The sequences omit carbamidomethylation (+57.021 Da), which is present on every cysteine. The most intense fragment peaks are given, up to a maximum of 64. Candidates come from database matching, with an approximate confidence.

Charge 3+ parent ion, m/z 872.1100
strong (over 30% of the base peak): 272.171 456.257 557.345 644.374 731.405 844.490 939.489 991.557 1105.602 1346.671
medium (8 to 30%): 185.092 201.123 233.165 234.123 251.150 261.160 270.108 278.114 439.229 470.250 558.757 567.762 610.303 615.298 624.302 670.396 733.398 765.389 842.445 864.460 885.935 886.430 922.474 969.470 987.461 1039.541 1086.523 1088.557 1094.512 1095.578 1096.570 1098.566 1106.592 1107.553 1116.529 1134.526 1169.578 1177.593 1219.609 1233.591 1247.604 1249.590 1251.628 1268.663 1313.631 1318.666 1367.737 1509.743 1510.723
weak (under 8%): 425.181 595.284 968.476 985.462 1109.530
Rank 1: IFSANNDRDTIVYNFLSSPITAR (confidence 99%)
Modifications: none
Theoretical neutral mass: 2613.3187 Da
Error: -4.0 ppm
Precursor neutral mass: 2613.308 Da
Order not fixed by the main ion series: I1-F2, S3-A4, N5-T10, P19-R23
Annotation: 731.41 -> y7+, 844.49 -> y8+, 1346.67 -> b12+, 1105.60 -> y10+, 991.56 -> y9+, 557.35 -> y5+, 644.37 -> y6+, 1247.60 -> b11+, 1268.66 -> y11+, 1177.59 -> y21++, 1134.53 -> b10+, 233.17 -> a2+, 261.16 -> b2+, 278.11 -> int YN, 1251.63 -> y11-NH3+, 567.76 -> b10++, 1509.74 -> b13+, 886.43 -> b15++ iso1, 624.30 -> b11++, 1219.61 -> a11+, 1367.74 -> y12+, 1098.57 -> y19++, 558.76 -> b10-H2O++, 201.12 -> int LS, 185.09 -> int SP, 615.30 -> b11-H2O++, 885.94 -> b15++, 425.18 -> int YNF

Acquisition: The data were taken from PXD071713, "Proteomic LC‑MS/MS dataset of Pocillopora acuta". Sample organism: Pocillopora acuta. Experimental condition: material: whole larvae (pool of 10); time: stage 4 settler. Protease used: trypsin. Run on Q Exactive HF, fragmented with HCD.